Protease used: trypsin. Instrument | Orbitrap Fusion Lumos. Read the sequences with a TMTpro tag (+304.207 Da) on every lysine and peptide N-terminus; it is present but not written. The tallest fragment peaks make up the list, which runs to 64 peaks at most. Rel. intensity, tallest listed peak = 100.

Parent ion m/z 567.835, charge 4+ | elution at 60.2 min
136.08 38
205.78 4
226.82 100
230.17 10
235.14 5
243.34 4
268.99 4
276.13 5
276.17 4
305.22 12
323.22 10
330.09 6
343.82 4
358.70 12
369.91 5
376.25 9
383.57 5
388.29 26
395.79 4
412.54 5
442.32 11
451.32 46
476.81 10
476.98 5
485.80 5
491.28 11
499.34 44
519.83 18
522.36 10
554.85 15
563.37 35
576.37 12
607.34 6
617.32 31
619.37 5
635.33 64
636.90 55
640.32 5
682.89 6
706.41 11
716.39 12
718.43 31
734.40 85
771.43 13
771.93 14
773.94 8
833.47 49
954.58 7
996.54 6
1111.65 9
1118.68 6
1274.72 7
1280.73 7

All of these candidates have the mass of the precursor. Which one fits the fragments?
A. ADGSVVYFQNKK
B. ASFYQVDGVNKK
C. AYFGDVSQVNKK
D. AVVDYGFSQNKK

Select A (ADGSVVYFQNKK).

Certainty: very high, 99%
Peak annotations: 136.08 is imm. Y; 276.13 is internal FQ; 305.22 is intact tag; 376.25 is b1; 442.32 is y2^2; 451.32 is y1; 491.28 is b2; 499.34 is y3^2; 554.85 is y4-NH3^2; 563.37 is y4^2; 607.34 is a4; 617.32 is b4-H2O; 635.33 is b4; 636.90 is y5^2; 706.41 is a5; 716.39 is b5-H2O; 718.43 is y6^2; 734.40 is b5; 833.47 is b6; 996.54 is b7